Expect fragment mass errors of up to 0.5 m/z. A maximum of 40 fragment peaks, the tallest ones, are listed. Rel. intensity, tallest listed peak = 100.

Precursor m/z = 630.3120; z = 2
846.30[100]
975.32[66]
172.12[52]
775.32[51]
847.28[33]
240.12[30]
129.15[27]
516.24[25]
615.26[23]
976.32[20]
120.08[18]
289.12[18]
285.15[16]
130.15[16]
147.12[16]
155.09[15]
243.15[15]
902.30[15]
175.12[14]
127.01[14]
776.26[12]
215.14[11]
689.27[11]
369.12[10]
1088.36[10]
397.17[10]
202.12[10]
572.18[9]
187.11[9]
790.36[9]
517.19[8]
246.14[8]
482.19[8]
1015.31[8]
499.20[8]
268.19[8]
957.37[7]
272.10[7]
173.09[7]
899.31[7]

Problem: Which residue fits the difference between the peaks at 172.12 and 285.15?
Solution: The step is 113.03; leucine or isoleucine (L/I) has residue mass 113.08 and matches it.

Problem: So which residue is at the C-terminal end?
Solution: Arginine (R).

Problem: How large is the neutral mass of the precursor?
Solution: Applying (m/z − 1.00728) × 2 yields 1258.609 Da.

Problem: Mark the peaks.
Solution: b2-NH3 at 155.09, b2 at 172.12, y1 at 175.12, b3-NH3 at 268.19, y2-NH3 at 272.10, b3 at 285.15, y2 at 289.12, b4-NH3 at 397.17, y4-NH3 at 499.20, y4 at 516.24, y4 M+1 at 517.19, y5 at 615.26, y6 at 775.32, y6 M+1 at 776.26, y7 at 846.30, y7 M+1 at 847.28, y8-H2O at 957.37, y8 at 975.32, y8 M+1 at 976.32, y9 at 1088.36

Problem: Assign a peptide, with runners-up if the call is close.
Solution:
#1 GNLEAC[Carbamidomethyl]VNINR - 0.99